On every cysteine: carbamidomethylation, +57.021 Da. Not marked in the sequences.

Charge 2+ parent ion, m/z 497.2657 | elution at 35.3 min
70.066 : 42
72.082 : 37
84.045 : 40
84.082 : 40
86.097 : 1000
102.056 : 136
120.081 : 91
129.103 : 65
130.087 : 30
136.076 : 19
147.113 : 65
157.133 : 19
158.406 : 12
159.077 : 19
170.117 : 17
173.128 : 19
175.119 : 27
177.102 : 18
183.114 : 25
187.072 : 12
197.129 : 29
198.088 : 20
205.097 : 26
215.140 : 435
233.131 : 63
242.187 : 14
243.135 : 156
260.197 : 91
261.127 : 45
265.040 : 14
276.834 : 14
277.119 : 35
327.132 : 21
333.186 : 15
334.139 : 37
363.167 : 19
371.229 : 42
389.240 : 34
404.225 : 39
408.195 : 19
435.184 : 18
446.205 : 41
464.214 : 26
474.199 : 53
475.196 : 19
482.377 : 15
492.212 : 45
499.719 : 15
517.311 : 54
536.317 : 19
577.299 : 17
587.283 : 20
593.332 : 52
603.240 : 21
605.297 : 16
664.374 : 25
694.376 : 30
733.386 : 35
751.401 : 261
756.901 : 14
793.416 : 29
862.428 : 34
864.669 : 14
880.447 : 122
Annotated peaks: 86.10 -> Imm-L/I, 215.14 -> a2, 751.40 -> y7, 243.14 -> b2, 102.06 -> Imm-E, 880.45 -> y8, 260.20 -> y2, 120.08 -> Imm-F, 147.11 -> y1, 129.10 -> y1-H2O, 593.33 -> y5, 371.23 -> y3-H2O, 84.05 -> Imm-E-H2O, 84.08 -> Imm-K-NH3, 334.14 -> internal GFE, 277.12 -> internal FE, 733.39 -> y7-H2O, 862.43 -> y8-H2O, 389.24 -> y3, 694.38 -> y6, 130.09 -> y1-NH3, 205.10 -> internal GF, 587.28 -> b6-H2O, 363.17 -> internal GTGF, 159.08 -> internal GT, 536.32 -> y4, 177.10 -> internal GF-CO, 577.30 -> a6, 605.30 -> b6, 242.19 -> y2-H2O, 187.07 -> internal EG
Top hit: LEGTGFEIK (secure)
Precursor error: -1.0 ppm | Bond coverage: 8 of 8 | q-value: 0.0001 | Source protein: Sphingolipid C9-methyltransferase 2 (MT2, I1RNL0) | Taxon: Gibberella zeae | Observed mass: 992.517 Da

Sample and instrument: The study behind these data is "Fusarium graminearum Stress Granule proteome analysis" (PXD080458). Taxonomy: Fusarium graminearum. Recorded for this sample: extract: stress granule-enriched fraction. Proteolysis was carried out with trypsin. Data acquired on Q Exactive.